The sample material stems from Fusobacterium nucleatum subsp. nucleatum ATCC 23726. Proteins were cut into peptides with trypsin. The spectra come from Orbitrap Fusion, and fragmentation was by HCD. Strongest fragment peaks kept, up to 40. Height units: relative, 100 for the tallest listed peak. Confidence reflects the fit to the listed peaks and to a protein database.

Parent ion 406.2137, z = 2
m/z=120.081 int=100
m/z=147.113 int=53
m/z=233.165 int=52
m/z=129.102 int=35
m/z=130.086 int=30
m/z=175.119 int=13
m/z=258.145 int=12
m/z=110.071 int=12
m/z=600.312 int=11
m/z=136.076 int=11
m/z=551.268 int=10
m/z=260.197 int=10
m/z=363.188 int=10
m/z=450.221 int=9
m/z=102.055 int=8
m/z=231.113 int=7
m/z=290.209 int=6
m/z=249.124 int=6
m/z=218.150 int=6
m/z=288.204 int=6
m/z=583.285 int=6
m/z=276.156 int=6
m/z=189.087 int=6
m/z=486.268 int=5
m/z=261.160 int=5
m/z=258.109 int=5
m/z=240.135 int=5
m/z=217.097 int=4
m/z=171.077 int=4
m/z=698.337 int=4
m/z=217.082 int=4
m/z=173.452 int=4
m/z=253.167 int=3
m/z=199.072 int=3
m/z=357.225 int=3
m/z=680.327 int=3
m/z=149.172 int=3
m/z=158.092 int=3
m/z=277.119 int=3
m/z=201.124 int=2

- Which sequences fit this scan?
  #1 LFTSSEK, probability 0.99

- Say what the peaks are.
  147.113 → y1
276.156 → y2
363.188 → y3
450.221 → y4
551.268 → y5
698.337 → y6
261.160 → b2
129.102 → y1-H2O
130.086 → y1-NH3
258.145 → y2-H2O
680.327 → y6-H2O
233.165 → a2
171.077 → internal-TS-H2O
189.087 → internal-TS
199.072 → internal-SE-H2O
217.082 → internal-SE
231.113 → internal-FT-H2O
249.124 → internal-FT
102.055 → immonium E
120.081 → immonium F

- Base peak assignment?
  Ion: immonium F. m/z: 120.081. Corresponds to the immonium ion of phenylalanine.

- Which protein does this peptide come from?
  CRISPR-associated protein Csx8 (Provisional) (csx8, D5RD30), residues 167 to 173.

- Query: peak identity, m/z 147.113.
  m/z 147.113 is assigned as y1, that is, the last residue (K), charge 1+.

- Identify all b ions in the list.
  b2.